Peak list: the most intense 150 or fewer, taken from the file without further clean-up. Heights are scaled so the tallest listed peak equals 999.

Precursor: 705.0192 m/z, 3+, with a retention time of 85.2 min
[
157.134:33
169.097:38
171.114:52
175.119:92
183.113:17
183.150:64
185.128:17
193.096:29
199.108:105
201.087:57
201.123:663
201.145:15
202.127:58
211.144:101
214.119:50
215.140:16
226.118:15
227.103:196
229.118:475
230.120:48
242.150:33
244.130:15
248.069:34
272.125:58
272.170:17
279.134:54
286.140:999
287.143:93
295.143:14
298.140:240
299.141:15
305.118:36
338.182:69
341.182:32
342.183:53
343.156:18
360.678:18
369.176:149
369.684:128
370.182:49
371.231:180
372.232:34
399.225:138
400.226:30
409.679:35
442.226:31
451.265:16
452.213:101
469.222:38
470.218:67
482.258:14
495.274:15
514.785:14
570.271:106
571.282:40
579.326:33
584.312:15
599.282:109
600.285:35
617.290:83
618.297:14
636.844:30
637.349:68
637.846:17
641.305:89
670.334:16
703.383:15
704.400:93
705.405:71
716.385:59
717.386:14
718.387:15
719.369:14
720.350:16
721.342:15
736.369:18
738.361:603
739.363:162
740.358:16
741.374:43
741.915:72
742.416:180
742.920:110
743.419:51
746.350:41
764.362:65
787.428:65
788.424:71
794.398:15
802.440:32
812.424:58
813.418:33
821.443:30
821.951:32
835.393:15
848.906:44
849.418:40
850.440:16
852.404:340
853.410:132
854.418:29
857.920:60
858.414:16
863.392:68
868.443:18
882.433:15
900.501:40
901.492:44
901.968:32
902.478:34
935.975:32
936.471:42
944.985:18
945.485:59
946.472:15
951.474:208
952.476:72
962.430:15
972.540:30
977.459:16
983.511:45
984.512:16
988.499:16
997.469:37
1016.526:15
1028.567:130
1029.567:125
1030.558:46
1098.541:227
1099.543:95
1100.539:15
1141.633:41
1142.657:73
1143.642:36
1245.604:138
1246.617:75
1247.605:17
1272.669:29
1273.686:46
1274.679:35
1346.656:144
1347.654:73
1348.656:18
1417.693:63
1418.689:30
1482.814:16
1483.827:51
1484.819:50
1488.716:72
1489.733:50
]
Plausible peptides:
  DIGIPEAATFFVNPATMYR (prob. 0.99)
Monoisotopic mass: 2112.0350 Da; Share of listed intensity explained: 65%; Bond coverage: 15 of 18; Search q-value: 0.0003
Identified fragments: 169.097 internal-PA, 171.114 internal-IG, 175.119 y1+, 183.150 internal-IP-CO, 199.108 internal-PE-CO, 201.087 internal-EA, 201.123 a2+, 202.127 a2+ iso1, 211.144 internal-IP, 214.119 internal-VN, 226.118 internal-AAT-H2O, 227.103 internal-PE, 229.118 b2+, 230.120 b2+ iso1, 244.130 internal-AAT, 272.125 internal-EAA, 286.140 b3+, 287.143 b3+ iso1, 295.143 internal-FF, 298.140 internal-PEA, 299.141 internal-PEA iso1, 338.182 y2+, 360.678 y6-H2O++, 369.176 internal-PEAA, 369.684 y6++, 370.182 y6++ iso1, 371.231 a4+, 372.232 a4+ iso1, 399.225 b4+, 400.226 b4+ iso1, 469.222 y3+, 570.271 y4+, 617.290 internal-PEAATF, 618.297 internal-PEAATF iso1, 641.305 y5+, 720.350 y6-H2O+, 738.361 y6+, 739.363 y6+ iso1, 848.906 y15-H2O++, 852.404 y7+, 853.410 y7+ iso1, 854.418 y7+ iso2, 857.920 y15++, 868.443 b9+, 951.474 y8+, 952.476 y8+ iso1, 1098.541 y9+, 1099.543 y9+ iso1, 1100.539 y9+ iso2, 1245.604 y10+, 1246.617 y10+ iso1, 1346.656 y11+, 1347.654 y11+ iso1, 1348.656 y11+ iso2, 1417.693 y12+, 1418.689 y12+ iso1

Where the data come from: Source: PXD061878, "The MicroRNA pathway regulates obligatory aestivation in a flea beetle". Source organism: Psylliodes chrysocephalus. Digestion protease: trypsin. Acquisition details: instrument Q Exactive, fragmentation HCD.